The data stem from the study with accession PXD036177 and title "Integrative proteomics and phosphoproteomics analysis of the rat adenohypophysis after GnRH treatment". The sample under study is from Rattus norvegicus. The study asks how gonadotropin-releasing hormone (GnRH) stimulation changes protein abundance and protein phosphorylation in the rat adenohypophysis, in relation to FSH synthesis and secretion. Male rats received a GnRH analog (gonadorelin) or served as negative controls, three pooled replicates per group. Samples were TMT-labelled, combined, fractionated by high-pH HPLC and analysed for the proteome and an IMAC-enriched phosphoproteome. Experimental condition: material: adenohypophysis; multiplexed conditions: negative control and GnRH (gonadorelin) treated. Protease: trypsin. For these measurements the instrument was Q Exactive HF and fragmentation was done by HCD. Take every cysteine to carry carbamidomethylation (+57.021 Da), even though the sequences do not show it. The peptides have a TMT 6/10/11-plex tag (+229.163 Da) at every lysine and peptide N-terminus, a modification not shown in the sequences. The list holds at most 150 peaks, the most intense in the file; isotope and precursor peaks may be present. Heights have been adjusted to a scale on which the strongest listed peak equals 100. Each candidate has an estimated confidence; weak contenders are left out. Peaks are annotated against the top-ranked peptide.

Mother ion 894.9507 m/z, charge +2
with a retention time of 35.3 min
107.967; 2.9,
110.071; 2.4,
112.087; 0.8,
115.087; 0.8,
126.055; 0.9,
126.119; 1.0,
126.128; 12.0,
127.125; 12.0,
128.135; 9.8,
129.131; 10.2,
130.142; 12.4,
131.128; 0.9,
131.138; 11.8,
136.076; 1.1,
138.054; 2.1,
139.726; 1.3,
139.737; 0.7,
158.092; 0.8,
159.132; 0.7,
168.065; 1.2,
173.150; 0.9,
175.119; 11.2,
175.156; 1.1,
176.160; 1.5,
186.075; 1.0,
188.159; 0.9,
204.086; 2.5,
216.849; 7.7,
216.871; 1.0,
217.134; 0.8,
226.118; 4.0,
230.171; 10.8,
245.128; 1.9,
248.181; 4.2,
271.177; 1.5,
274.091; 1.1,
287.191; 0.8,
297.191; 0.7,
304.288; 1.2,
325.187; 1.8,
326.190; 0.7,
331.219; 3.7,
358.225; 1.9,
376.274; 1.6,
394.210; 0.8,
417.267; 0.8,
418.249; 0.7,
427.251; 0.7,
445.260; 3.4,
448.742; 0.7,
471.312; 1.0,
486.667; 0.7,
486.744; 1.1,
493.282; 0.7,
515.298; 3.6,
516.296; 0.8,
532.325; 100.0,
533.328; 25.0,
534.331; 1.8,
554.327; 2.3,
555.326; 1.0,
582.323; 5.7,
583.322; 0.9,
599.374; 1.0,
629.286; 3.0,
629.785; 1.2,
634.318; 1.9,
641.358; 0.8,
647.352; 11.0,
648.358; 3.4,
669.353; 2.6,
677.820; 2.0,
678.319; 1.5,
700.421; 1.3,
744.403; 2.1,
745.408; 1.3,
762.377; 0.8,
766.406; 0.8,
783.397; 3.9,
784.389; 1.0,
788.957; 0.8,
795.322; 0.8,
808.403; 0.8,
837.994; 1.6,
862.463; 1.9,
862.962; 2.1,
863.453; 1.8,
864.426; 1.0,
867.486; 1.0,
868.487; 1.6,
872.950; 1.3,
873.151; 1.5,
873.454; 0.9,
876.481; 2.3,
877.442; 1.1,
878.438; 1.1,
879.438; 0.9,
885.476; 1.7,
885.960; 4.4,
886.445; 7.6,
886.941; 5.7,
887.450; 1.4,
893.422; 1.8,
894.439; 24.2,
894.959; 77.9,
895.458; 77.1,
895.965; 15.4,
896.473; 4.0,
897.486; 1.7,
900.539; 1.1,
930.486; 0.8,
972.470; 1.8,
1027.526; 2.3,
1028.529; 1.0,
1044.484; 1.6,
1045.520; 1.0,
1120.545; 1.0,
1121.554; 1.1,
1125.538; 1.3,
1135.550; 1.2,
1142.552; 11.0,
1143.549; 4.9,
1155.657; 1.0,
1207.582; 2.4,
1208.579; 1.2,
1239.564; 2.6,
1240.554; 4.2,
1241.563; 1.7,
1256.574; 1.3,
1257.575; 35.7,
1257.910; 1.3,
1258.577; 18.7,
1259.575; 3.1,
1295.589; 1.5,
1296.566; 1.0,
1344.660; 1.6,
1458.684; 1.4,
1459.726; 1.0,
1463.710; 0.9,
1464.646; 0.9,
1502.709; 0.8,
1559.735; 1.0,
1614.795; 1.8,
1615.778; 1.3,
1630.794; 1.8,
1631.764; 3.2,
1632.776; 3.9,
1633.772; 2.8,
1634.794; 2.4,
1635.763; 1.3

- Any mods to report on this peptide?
  The answer is no.

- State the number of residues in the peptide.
  13 amino acid residues.

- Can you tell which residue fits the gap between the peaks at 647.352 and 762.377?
  The observed gap, 115.025, agrees with the residue mass of aspartate (D), 115.027.

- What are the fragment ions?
  * 532.325 = y4
* 1257.575 = b9
* 533.328 = y4 isotope
* 1258.577 = b9 isotope
* 130.142 = reporter ion
* 127.125 = reporter ion
* 126.128 = reporter ion
* 131.138 = reporter ion
* 175.119 = y1
* 647.352 = y5
* 1142.552 = b8
* 230.171 = tag ion
* 129.131 = reporter ion
* 128.135 = reporter ion
* 886.445 = precursor-NH3^2+
* 886.941 = precursor-NH3^2+ isotope
* 582.323 = b3
* 1143.549 = b8 isotope
* 1240.554 = b9-NH3
* 783.397 = b5
* 331.219 = b1
* 515.298 = y4-NH3
* 445.260 = b2
* 648.358 = y5 isotope
* 1259.575 = b9 2nd isotope
* 629.286 = b9^2+
* 1239.564 = b9-H2O
* 669.353 = b4
* 110.071 = imm H
* 1207.582 = y10
* 1027.526 = b7
* 554.327 = a3
* 677.820 = b10^2+
* 245.128 = int PF
* 534.331 = y4 2nd isotope
* 1614.795 = b12
* 1241.563 = b9-NH3 isotope
* 678.319 = b10^2+ isotope
* 271.177 = y2-NH3
* 887.450 = precursor-NH3^2+ 2nd isotope
* 1458.684 = y12
* 629.785 = b9^2+ isotope
* 1208.579 = y10 isotope
* 1121.554 = y9 isotope
* 1120.545 = y9
* 1028.529 = b7 isotope
* 126.119 = reporter ion
* 555.326 = a3 isotope
* 583.322 = b3 isotope
* 158.092 = y1-NH3
* 112.087 = imm R-NH3
* 762.377 = y6
* 417.267 = a2
* 641.358 = a4
* 217.134 = int PF-CO
* 448.742 = b6^2+
* 418.249 = y3-NH3
* 427.251 = b2-H2O

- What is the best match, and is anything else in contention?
  TNHSNIMDDPFIR - almost certain, 99%

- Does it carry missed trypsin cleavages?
  None were missed.

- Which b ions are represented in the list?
  b1, b2, b3, b4, b5, b6, b7, b8, b9, b10 and b12.